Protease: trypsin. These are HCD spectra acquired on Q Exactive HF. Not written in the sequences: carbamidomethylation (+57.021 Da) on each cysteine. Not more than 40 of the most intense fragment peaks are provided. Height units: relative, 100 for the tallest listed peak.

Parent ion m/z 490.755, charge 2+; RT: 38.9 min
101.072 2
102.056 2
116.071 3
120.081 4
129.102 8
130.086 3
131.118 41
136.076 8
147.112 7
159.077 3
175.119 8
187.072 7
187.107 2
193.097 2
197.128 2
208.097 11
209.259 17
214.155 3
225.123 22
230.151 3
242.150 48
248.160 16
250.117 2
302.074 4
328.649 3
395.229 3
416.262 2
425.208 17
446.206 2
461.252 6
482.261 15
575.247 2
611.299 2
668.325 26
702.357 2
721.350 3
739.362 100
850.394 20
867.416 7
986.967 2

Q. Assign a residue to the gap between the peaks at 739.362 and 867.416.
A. They sit 128.054 apart, and that matches glutamine (Q) (residue mass 128.059).

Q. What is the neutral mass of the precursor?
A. Taking the proton mass 1.00728 off the m/z and then multiplying by 2 gives 979.495 Da.

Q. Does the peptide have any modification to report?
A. No, nothing to report.

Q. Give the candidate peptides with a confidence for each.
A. {"LQAGESFTK": "firm"}

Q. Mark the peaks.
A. [(147.11, "y1"), (248.16, "y2"), (395.23, "y3"), (482.26, "y4"), (611.30, "y5"), (668.33, "y6"), (739.36, "y7"), (867.42, "y8"), (242.15, "b2"), (129.10, "y1-H2O"), (130.09, "y1-NH3"), (230.15, "y2-H2O"), (721.35, "y7-H2O"), (850.39, "y8-NH3"), (425.21, "y8-H2O^2"), (225.12, "b2-NH3"), (214.16, "a2"), (159.08, "GE-CO internal"), (187.07, "GE internal"), (101.07, "imm Q"), (102.06, "imm E"), (120.08, "imm F")]

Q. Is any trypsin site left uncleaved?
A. It has none.

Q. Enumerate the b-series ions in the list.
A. b2.